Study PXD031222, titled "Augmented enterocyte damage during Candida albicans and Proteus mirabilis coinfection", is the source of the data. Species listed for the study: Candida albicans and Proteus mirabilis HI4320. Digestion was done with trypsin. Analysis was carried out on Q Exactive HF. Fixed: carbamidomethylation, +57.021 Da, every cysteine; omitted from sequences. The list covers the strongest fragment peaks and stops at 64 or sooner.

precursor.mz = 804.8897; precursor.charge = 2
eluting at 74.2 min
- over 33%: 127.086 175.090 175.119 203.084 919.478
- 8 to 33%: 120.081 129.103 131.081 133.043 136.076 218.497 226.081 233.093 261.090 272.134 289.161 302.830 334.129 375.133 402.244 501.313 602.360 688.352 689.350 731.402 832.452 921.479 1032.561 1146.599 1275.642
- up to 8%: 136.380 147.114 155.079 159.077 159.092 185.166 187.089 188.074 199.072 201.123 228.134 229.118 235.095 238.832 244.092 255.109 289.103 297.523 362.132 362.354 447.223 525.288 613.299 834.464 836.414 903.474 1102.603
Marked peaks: 175.119 (y1), 289.161 (y2), 402.244 (y3), 501.313 (y4), 602.360 (y5), 731.402 (y6), 832.452 (y7), 919.478 (y8), 1032.561 (y9), 1146.599 (y10), 1275.642 (y11), 203.084 (b2), 334.129 (b3), 272.134 (y2-NH3), 175.090 (a2), 201.123 (internal-LS), 226.081 (internal-EN-H2O), 228.134 (internal-NL), 233.093 (internal-ME-CO), 244.092 (internal-EN), 261.090 (internal-ME), 375.133 (internal-MEN)
Potential peptides:
1. AMMENLSTETVINR [99%]
Mods: none; Precursor mass error: +0.1 ppm; Matched intensity: 59%; Backbone bonds with an ion: 12 of 13; Protein: DNA-directed RNA polymerase subunit beta' (rpoC, B4EYU8); Location: 696-709; Precursor neutral mass: 1607.765 Da; Order taken from the database: A1-M2